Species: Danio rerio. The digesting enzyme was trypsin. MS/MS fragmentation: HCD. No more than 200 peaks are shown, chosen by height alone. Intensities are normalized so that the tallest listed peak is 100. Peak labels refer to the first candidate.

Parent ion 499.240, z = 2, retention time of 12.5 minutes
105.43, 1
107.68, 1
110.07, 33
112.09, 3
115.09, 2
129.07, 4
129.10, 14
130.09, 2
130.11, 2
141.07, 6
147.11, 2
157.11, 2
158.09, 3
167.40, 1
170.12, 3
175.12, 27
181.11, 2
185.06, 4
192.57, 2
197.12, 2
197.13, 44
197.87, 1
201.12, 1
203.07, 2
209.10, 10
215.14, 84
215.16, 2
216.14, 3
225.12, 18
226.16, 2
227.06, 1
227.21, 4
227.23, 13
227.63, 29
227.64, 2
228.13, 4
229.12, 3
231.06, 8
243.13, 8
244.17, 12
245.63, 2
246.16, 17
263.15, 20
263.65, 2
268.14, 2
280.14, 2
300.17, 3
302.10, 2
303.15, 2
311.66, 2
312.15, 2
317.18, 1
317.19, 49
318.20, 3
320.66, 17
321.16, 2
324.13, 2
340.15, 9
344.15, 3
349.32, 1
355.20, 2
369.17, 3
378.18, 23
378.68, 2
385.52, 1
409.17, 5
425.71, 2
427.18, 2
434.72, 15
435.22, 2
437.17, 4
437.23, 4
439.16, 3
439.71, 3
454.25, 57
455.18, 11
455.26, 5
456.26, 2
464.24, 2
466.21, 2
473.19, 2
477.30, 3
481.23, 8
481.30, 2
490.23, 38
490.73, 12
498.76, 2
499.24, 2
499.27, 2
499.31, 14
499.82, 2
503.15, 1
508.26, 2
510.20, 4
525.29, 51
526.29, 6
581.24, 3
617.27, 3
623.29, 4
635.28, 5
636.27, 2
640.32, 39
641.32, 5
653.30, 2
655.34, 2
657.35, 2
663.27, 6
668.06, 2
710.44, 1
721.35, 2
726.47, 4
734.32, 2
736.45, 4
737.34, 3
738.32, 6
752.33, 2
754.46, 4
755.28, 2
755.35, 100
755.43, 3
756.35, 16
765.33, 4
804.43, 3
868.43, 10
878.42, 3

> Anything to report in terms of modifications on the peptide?
No modification to report.

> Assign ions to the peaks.
175.12 (y1 +R), 246.16 (y2 +A), 317.19 (y3 +A), 454.25 (y4 +H), 227.63 (y4^2), 525.29 (y5 +A), 263.15 (y5^2), 640.32 (y6 +D), 320.66 (y6^2), 755.35 (y7 +D), 378.18 (y7^2), 868.43 (y8 +L), 434.72 (y8^2), 243.13 (b2 +EL), 473.19 (b4 +DD), 752.33 (b7 +AHA), 157.11 (y1-H2O), 158.09 (y1-NH3), 300.17 (y3-NH3), 437.23 (y4-NH3), 508.26 (y5-NH3), 623.29 (y6-NH3), 311.66 (y6-H2O^2), 312.15 (y6-NH3^2), 737.34 (y7-H2O), 738.32 (y7-NH3), 369.17 (y7-H2O^2), 425.71 (y8-H2O^2), 225.12 (b2-H2O), 340.15 (b3-H2O), 455.18 (b4-H2O), 663.27 (b6-H2O), 734.32 (b7-H2O), 215.14 (a2), 490.23 (p-H2O^2), 499.24 (p^2), 181.11 (internal AH-CO), 201.12 (internal LD-CO), 203.07 (internal DD-CO), 209.10 (internal AH), 229.12 (internal LD), 231.06 (internal DD), 280.14 (internal AHA), 302.10 (internal DDA), 324.13 (internal DAH), 344.15 (internal LDD), 439.16 (internal DDAH), 110.07 (imm. H), 112.09 (imm. R-NH3), 216.14 (a2 iso1), 228.13 (y4^2 iso1), 263.65 (y5^2 iso1), 318.20 (y3 iso1), 321.16 (y6^2 iso1), 378.68 (y7^2 iso1), 435.22 (y8^2 iso1), 455.26 (y4 iso1), 456.26 (y4 iso2), 490.73 (p-H2O^2 iso1), 526.29 (y5 iso1), 641.32 (y6 iso1), 756.35 (y7 iso1)

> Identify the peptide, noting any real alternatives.
#1 ELDDAHAAR - almost certain, 99%

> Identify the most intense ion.
At m/z 755.35: y7, corresponding to the last 7 residues (DDAHAAR), charge 1+.